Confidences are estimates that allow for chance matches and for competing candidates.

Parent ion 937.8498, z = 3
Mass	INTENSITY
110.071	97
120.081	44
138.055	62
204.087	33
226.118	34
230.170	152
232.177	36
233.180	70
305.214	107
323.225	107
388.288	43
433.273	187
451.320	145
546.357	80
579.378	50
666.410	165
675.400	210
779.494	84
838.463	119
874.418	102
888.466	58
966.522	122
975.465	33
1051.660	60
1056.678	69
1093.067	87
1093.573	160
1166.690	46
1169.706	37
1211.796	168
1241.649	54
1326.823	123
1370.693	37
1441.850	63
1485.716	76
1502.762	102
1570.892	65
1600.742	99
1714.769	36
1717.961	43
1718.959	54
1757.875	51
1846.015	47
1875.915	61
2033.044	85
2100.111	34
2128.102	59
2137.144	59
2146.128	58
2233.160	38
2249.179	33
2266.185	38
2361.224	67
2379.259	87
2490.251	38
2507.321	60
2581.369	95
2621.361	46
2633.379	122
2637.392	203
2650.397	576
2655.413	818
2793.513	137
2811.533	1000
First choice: (+304.21)-QLEYQQFEDDK(+304.21)LSQK(+304.21)
Reliability: 99%
Alternatives: -
PTMs: a TMTpro tag on the N-terminus, a TMTpro tag on K11 and a TMTpro tag on K15 | Theoretical neutral mass: 2810.5272 Da | Mass error: +0.1 ppm | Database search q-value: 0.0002 | Residues whose order the peaks leave open: none
Identified fragments: 120.08 [imm(F)] | 305.21 [cleaved tag] | 433.27 [b1] | 451.32 [y1] | 546.36 [b2] | 579.38 [y2] | 666.41 [y3] | 675.40 [b3] | 779.49 [y4] | 838.46 [b4] | 966.52 [b5] | 1211.80 [y5] | 1241.65 [b7] | 1326.82 [y6] | 1370.69 [b8] | 1441.85 [y7] | 1485.72 [b9] | 1570.89 [y8] | 1600.74 [b10] | 1717.96 [y9] | 1718.96 [y9 13C] | 1846.02 [y10] | 2033.04 [b11] | 2128.10 [b12-H2O] | 2137.14 [y12] | 2146.13 [b12] | 2233.16 [b13] | 2266.19 [y13] | 2361.22 [b14] | 2379.26 [y14] | 2811.53 [precursor]

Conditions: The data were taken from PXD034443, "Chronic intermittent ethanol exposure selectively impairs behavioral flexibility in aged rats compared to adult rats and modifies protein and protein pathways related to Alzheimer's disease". Species: Rattus norvegicus. Recorded for this sample: material: hippocampus; time: young adult (8 weeks old at start); tmt mix: ethanol gavage and water gavage rats; fraction: 23. The proteins were cleaved with trypsin. Data were collected on Q Exactive HF.